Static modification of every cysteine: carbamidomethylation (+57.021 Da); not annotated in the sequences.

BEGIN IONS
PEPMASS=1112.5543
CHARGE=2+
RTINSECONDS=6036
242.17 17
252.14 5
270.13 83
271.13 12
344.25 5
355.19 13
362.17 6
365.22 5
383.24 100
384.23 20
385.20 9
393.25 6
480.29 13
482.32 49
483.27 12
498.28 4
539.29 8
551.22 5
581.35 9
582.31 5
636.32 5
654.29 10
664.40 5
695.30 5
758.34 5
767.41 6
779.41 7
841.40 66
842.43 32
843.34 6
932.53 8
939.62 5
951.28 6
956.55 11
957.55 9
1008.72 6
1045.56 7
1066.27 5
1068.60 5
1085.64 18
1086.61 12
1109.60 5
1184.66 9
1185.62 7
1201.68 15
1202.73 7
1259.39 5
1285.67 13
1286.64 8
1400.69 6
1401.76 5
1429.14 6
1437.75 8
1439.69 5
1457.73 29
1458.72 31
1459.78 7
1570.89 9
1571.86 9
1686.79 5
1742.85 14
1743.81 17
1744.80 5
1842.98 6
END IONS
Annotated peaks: 393.25 (y3) | 480.29 (y4) | 581.35 (y5) | 841.40 (y7) | 956.55 (y8) | 1085.64 (y9) | 1184.66 (y10) | 1285.67 (y11) | 1400.69 (y12) | 1457.73 (y13) | 1570.89 (y14) | 1742.85 (y16) | 270.13 (b2) | 383.24 (b3) | 482.32 (b4) | 539.29 (b5) | 654.29 (b6) | 767.41 (b7) | 939.62 (b9) | 1744.80 (b16) | 1068.60 (y9-NH3) | 1439.69 (y13-H2O) | 252.14 (b2-H2O) | 365.22 (b3-H2O) | 636.32 (b6-H2O) | 242.17 (a2) | 355.19 (a3) | 384.23 (b3 isotope) | 483.27 (b4 isotope) | 842.43 (y7 isotope) | 1086.61 (y9 isotope) | 1185.62 (y10 isotope) | 1286.64 (y11 isotope) | 1401.76 (y12 isotope) | 1458.72 (y13 isotope) | 1571.86 (y14 isotope) | 1743.81 (y16 isotope)
Potential peptides: {"(fo)-QILVGDIGDTVEDPYTSFVK": "fairly confident, 90%"}
Elemental formula: C100H154N22O35 | Calculated monoisotopic mass: 2223.0947 Da | Precursor mass error: -0.3 ppm | Explained intensity: 79% | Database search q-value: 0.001 | Source protein: Cofilin-2 (CFL2, Q9Y281) | Position in protein: 54-73 | Species: Homo sapiens | Precursor neutral mass: 2223.094 Da | Order not fixed by the main ion series: Q1-I2, P14-Y15, F18-K20

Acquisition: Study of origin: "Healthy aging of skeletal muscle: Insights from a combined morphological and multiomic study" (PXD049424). Sample source (organism): Homo sapiens. Sample details: material: skeletal muscle biopsy; clinical group: healthy (no neuromuscular disorder); extract: whole tissue protein lysate, tryptic digest. Protein cleavage by trypsin. Run on Orbitrap Fusion Lumos, fragmented with HCD. Fragment masses are of low resolution, good to about 0.5 m/z.